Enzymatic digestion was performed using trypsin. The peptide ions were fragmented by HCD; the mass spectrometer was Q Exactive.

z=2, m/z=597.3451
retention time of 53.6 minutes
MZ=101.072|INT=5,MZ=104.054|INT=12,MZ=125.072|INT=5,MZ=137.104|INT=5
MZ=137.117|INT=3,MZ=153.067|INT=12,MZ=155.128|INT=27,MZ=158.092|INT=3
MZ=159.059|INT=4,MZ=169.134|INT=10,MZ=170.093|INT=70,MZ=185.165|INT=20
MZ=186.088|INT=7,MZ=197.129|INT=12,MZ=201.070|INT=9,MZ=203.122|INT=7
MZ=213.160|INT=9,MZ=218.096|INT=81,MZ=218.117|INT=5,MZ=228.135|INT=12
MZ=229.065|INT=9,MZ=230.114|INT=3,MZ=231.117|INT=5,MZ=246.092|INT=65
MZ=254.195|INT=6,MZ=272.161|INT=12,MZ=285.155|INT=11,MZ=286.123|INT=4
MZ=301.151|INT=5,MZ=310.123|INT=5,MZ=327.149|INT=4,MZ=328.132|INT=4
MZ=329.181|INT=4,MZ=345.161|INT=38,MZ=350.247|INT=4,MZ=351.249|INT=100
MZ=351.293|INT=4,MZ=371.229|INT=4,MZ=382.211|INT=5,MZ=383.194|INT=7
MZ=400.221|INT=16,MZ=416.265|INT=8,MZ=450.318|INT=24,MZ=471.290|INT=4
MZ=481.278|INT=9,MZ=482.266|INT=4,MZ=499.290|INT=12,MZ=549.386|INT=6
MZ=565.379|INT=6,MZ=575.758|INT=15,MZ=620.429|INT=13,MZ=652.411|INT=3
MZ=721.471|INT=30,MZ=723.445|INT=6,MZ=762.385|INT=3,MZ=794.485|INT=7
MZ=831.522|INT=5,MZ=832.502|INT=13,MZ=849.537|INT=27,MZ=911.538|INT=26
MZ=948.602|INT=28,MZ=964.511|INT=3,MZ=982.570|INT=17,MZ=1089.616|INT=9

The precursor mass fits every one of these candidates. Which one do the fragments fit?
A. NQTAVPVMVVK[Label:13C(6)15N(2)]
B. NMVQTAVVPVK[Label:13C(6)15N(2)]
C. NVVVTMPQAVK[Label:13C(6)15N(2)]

Answer: B
The counts of b and y ions that match are 2 for A, 11 for B and 2 for C.

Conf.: secure, 99%
Peak identities: y1 +K[Label:13C(6)15N(2)] = 155.128, y2 +V = 254.195, y3 +P = 351.249, y4 +V = 450.318, y5 +V = 549.386, y6 +A = 620.429, y7 +T = 721.471, y8 +Q = 849.537, y9 +V = 948.602, b2 +NM = 246.092, b3 +V = 345.161, y1-H2O = 137.117, y8-H2O = 831.522, y8-NH3 = 832.502, y8-H2O²⁺ = 416.265, b2-NH3 = 229.065, b3-H2O = 327.149, b3-NH3 = 328.132, a2 = 218.096, internal VP-CO = 169.134, internal VP = 197.129, internal MV-CO = 203.122, internal VQ = 228.135, internal QT = 230.114, internal MV = 231.117, internal TAV = 272.161, internal QTA = 301.151, internal VQT = 329.181, internal TAVV = 371.229, internal VQTA = 400.221, immonium Q = 101.072, immonium M = 104.054